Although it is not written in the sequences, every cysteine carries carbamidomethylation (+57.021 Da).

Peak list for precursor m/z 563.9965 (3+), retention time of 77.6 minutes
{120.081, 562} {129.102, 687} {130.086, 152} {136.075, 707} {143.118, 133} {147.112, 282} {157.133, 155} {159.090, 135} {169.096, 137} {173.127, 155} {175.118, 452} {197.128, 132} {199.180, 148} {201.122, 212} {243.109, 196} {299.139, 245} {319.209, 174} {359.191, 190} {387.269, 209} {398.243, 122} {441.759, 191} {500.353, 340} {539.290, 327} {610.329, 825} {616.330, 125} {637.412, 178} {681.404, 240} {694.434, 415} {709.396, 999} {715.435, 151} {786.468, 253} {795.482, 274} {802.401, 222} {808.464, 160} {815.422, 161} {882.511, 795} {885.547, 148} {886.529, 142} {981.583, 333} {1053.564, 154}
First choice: RPAVDAVVSTGHLVLR
Confidence: secure, 99%
Lower-ranked matches: nothing close
Chemical formula: C74H128N24O21
Calculated mass: 1688.9686 Da
Precursor mass error: -0.5 ppm
Explained intensity: 54%
Observed mass: 1688.968 Da
Order not shown by the fragments: R1-D5, V14-L15
Fragment annotation: 175.12 -> y1, 387.27 -> y3, 500.35 -> y4, 637.41 -> y5, 319.21 -> y5++, 694.43 -> y6, 795.48 -> y7, 398.24 -> y7++, 882.51 -> y8, 441.76 -> y8++, 981.58 -> y9, 539.29 -> b5, 610.33 -> b6, 709.40 -> b7, 808.46 -> b8, 1053.56 -> b11, 681.40 -> a7, 169.10 -> int. PA

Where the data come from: The peptides come from proteins digested with trypsin. Instrument: Q Exactive Plus, HCD.